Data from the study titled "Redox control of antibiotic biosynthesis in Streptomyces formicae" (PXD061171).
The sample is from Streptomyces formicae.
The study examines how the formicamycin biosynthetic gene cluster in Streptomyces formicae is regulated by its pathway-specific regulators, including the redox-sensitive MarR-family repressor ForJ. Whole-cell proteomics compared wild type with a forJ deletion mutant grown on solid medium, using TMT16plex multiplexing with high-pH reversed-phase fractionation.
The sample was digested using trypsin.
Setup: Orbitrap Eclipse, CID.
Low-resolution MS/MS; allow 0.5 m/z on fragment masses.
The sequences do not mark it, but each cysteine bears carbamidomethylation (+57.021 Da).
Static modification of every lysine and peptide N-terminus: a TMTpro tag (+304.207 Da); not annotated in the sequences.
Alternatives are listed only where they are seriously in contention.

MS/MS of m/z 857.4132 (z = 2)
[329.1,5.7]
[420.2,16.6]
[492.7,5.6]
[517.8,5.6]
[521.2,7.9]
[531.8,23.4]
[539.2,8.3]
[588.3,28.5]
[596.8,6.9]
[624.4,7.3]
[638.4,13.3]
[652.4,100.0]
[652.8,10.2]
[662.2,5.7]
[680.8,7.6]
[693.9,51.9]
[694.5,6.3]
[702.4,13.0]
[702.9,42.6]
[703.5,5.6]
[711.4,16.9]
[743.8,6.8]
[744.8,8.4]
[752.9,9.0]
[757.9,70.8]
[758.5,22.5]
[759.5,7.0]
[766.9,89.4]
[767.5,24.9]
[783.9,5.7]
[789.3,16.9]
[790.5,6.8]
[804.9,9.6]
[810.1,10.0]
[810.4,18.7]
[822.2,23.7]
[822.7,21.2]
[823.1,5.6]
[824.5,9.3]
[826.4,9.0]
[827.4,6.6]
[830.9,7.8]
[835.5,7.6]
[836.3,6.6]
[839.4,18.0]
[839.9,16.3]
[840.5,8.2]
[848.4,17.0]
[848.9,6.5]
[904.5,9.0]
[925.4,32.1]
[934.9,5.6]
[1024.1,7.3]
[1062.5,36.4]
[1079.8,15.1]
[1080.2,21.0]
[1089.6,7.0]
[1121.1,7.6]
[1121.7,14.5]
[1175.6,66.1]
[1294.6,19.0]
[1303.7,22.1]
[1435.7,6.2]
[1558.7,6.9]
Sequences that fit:
  DGFWDHLQTQY | 99%
PTMs: only the fixed ones | Elemental formula: C73[13C]7H109N17[15N]2O23 | Error: -0.0 ppm | Backbone bonds with an ion: 9 of 10 | Organism: Streptomyces formicae
Fragment annotation: 652.4 y5; 766.9 b10++; 757.9 b10-H2O++; 1175.6 b7; 693.9 b9-H2O++; 702.9 b9++; 1062.5 b6; 925.4 b5; 588.3 b7++; 531.8 b6++; 1303.7 b8; 1294.6 y10; 810.4 b4; 848.4 p-H2O++; 789.3 y6; 420.2 b1; 904.5 y7; 539.2 y4; 521.2 y4-H2O; 624.4 b3; 790.5 y6 13C